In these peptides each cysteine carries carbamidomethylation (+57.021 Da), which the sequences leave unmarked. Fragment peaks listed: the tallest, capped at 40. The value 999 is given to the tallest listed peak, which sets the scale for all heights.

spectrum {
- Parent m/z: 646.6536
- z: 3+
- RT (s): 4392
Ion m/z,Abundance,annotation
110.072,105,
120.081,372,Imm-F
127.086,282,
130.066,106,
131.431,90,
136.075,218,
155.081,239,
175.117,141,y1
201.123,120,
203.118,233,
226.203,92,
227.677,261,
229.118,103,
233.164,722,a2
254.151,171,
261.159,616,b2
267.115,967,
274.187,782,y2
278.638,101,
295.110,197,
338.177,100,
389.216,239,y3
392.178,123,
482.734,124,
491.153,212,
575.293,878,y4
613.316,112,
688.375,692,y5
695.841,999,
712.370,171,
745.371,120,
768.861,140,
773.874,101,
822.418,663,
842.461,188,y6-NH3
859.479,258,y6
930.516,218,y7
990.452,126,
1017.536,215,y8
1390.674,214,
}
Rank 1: LFVSGACDASAK(+43.01)LWDVR (0.90)
Modifications: carbamylation on K12
Precursor mass error: -3.9 ppm
Share of listed intensity explained: 45%
Cleavages seen: 9 of 16
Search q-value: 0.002
From protein: Guanine nucleotide-binding protein G(I)/G(S)/G(T) subunit beta-1 (GNB1, P62873)
Organism: Homo sapiens

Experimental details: Source species: Homo sapiens. Sample conditions: material: colon biopsy tissue; clinical group: severe ulcerative colitis; treatment: none (no infliximab history). Protein cleavage by trypsin. The fragmentation method was HCD, and the measurements were made on Orbitrap Exploris 480.